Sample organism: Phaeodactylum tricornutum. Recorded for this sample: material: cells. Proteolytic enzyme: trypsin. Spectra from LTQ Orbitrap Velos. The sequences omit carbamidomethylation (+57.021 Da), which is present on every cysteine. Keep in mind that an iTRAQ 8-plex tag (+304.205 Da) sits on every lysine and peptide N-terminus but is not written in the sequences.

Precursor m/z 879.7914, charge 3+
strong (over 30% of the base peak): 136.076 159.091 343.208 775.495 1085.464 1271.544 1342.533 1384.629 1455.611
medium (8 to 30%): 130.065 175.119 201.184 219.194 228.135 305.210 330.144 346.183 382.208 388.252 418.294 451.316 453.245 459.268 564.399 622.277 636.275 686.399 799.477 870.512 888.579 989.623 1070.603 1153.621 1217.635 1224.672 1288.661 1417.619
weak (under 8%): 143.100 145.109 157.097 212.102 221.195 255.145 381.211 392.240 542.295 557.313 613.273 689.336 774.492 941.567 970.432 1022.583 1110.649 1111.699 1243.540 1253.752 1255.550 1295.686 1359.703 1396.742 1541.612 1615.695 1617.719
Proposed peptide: SGTSW(+31.99)DDWLYTTLPNLK
Est. probability: 85%
Modifications: dioxidation on W5
Formula: C106[13C]14H181N27[15N]2O37
Calculated monoisotopic mass: 2636.3584 Da
Mass error: -2.3 ppm
Intensity explained: 46%
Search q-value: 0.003
Taxon: Phaeodactylum tricornutum
Observed mass: 2636.352 Da
Order not fixed by the main ion series: G2-D6, Y10-T11, P14-N15
Identified fragments: 136.076 [imm. Y], 159.091 [imm. W], 212.102 [int(PN)], 228.135 [int(NL)], 305.210 [whole tag], 388.252 [y(4)++], 392.240 [b(1)+], 451.316 [y(1)+], 564.399 [y(2)+], 775.495 [y(4)+], 888.579 [y(5)+], 970.432 [b(6)+], 989.623 [y(6)+], 1085.464 [b(7)+], 1243.540 [a(8)+], 1271.544 [b(8)+], 1384.629 [b(9)+]